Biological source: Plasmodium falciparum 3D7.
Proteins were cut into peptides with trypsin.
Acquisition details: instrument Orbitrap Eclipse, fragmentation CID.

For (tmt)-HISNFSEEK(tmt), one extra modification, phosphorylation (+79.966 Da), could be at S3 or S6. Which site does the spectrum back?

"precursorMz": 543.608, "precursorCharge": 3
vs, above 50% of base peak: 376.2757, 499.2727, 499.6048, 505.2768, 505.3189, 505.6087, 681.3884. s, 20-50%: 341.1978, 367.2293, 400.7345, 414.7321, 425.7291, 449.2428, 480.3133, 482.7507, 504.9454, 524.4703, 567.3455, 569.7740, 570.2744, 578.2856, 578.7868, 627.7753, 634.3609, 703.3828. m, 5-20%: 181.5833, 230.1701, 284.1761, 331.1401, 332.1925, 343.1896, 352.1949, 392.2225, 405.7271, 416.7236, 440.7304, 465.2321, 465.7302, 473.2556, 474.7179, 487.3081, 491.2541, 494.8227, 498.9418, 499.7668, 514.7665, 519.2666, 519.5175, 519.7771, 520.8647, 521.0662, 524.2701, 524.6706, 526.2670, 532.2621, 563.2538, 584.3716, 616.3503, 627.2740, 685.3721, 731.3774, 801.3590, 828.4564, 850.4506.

The ions b5²⁺ at 414.7321, b3 at 567.3455 and b4 at 681.3884 fit S6 and not S3. The residue carrying it is S6: (tmt)-HISNFS(ph)EEK(tmt).

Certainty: near certain, 99%
Ion assignments:
m/z 230.1701: tag ion
m/z 284.1761: b3²⁺
m/z 332.1925: b4-H2O²⁺
m/z 341.1978: b4²⁺
m/z 352.1949: y4-H3PO4²⁺
m/z 367.2293: b1
m/z 376.2757: y1
m/z 405.7271: b5-H2O²⁺
m/z 414.7321: b5²⁺
m/z 425.7291: y5-H3PO4²⁺
m/z 449.2428: b6-H3PO4²⁺
m/z 474.7179: y5²⁺
m/z 480.3133: b2
m/z 482.7507: y6-H3PO4²⁺
m/z 487.3081: y2-H2O
m/z 505.3189: y2
m/z 526.2670: y7-H3PO4²⁺
m/z 567.3455: b3
m/z 578.2856: b8-H3PO4²⁺
m/z 616.3503: y3-H2O
m/z 627.2740: b8²⁺
m/z 634.3609: y3
m/z 681.3884: b4
m/z 703.3828: y4-H3PO4
m/z 801.3590: y4
m/z 828.4564: b5
m/z 850.4506: y5-H3PO4